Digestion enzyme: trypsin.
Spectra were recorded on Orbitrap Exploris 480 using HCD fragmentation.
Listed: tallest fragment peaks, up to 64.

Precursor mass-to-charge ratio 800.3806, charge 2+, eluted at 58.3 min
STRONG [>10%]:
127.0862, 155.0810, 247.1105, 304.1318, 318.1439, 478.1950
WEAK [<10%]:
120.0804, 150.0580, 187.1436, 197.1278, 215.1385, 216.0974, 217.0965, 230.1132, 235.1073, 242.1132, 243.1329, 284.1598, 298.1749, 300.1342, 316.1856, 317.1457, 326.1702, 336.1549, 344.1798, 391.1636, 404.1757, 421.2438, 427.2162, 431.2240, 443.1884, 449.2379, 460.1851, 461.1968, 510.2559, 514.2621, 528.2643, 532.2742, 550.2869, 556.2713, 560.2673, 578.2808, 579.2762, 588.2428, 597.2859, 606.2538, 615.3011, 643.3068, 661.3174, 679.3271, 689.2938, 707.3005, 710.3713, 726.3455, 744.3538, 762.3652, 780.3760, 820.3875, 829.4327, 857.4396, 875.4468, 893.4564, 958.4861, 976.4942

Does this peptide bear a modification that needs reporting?
No modification to report.

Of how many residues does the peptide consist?
It has 15 residues.

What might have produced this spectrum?
1) FSTLETTLTQSSGPM, 99%

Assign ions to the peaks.
150.0580 (y1+); 247.1105 (y2+); 304.1318 (y3+); 391.1636 (y4+); 478.1950 (y5+); 606.2538 (y6+); 707.3005 (y7+); 820.3875 (y8+); 235.1073 (b2+); 336.1549 (b3+); 449.2379 (b4+); 578.2808 (b5+); 679.3271 (b6+); 780.3760 (b7+); 893.4564 (b8+); 460.1851 (y5-H2O+); 588.2428 (y6-H2O+); 689.2938 (y7-H2O+); 217.0965 (b2-H2O+); 318.1439 (b3-H2O+); 431.2240 (b4-H2O+); 560.2673 (b5-H2O+); 661.3174 (b6-H2O+); 762.3652 (b7-H2O+); 875.4468 (b8-H2O+); 976.4942 (b9-H2O+); 421.2438 (a4+); 550.2869 (a5+); 127.0862 (internal GP-CO); 155.0810 (internal GP); 187.1436 (internal TL-CO); 197.1278 (internal TL-H2O); 215.1385 (internal TL); 216.0974 (internal QS); 230.1132 (internal TQ); 242.1132 (internal SGP); 243.1329 (internal LE); 298.1749 (internal TTL-H2O); 316.1856 (internal TTL); 317.1457 (internal TQS); 326.1702 (internal TLE-H2O); 344.1798 (internal TLE); 404.1757 (internal TQSS); 120.0804 (F immonium)